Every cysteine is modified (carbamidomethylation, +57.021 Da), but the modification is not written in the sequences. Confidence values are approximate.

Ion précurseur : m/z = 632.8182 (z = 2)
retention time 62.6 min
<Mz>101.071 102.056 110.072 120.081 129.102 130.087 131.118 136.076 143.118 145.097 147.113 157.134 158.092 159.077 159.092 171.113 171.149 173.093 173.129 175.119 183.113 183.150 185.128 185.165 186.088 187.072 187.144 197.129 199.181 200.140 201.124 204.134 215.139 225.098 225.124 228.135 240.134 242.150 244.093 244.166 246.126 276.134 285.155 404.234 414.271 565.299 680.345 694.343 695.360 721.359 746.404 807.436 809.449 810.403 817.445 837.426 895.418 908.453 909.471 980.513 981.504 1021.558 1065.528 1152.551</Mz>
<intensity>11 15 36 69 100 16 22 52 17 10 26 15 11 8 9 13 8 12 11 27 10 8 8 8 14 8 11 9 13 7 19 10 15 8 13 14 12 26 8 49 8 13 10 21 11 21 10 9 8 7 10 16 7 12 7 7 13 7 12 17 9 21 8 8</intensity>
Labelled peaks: y1 (147.113), y5 (680.345), y7 (908.453), b2 (228.135), y1-H2O (129.102), y1-NH3 (130.087), a2 (200.140), imm. E (102.056), imm. W (159.092)
Leading candidate: LNEDISLWM(ox)K (prob. 90%)
Formula: C56H89N13O18S | Theoretical neutral mass: 1263.6169 Da | Share of listed intensity explained: 20% | Bond coverage: 4 of 9 | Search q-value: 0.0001 | Residues whose order the peaks leave open: L1-N2, D4-I5, S6-M9

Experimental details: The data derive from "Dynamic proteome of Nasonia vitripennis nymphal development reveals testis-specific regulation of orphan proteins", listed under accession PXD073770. Species of origin: Nasonia vitripennis. The sample was digested using trypsin. MS instrument: Q Exactive HF.